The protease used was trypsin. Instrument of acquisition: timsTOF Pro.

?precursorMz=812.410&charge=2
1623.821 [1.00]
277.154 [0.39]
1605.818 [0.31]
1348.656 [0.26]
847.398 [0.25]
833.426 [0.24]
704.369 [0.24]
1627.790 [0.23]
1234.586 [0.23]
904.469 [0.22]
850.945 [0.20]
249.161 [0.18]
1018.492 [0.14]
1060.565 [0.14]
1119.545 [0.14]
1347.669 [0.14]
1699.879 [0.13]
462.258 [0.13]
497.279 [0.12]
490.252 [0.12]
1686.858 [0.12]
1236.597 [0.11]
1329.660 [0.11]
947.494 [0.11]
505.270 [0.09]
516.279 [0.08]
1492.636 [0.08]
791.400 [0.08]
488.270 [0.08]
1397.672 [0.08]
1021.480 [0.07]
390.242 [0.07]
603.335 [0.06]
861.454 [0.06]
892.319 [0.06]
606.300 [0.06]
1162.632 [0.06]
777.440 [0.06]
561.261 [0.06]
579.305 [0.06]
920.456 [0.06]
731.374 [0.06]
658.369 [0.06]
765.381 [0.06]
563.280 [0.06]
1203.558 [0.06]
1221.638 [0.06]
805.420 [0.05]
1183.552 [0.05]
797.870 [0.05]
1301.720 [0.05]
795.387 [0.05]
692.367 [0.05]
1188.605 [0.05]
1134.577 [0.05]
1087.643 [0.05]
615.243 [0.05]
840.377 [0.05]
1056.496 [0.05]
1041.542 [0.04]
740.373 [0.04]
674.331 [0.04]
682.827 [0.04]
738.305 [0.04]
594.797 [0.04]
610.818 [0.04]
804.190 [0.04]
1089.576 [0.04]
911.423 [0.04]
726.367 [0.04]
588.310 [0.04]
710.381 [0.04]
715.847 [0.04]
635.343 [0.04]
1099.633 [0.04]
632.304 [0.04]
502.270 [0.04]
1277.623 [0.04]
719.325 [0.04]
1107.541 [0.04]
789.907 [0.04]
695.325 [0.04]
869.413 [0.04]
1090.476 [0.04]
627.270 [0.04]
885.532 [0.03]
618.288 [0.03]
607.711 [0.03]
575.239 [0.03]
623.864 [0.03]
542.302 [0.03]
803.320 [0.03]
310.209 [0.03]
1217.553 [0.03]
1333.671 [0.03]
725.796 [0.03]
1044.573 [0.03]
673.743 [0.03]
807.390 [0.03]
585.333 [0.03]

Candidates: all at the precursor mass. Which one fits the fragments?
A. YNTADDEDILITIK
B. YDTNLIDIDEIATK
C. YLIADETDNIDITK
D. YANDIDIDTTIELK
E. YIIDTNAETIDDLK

Option E.

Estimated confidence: 99%
Ions assigned: 1623.821 = p, 277.154 = b2, 833.426 = y7, 704.369 = y6, 1234.586 = y11, 904.469 = y8, 249.161 = a2, 1018.492 = y9, 1119.545 = y10, 1347.669 = y12, 490.252 = y4, 1329.660 = y12-H2O, 505.270 = b4, 791.400 = b7, 1021.480 = b9, 390.242 = b3, 603.335 = y5, 1134.577 = b10, 674.331 = y12++, 588.310 = b5-H2O, 1217.553 = y11-NH3, 585.333 = y5-H2O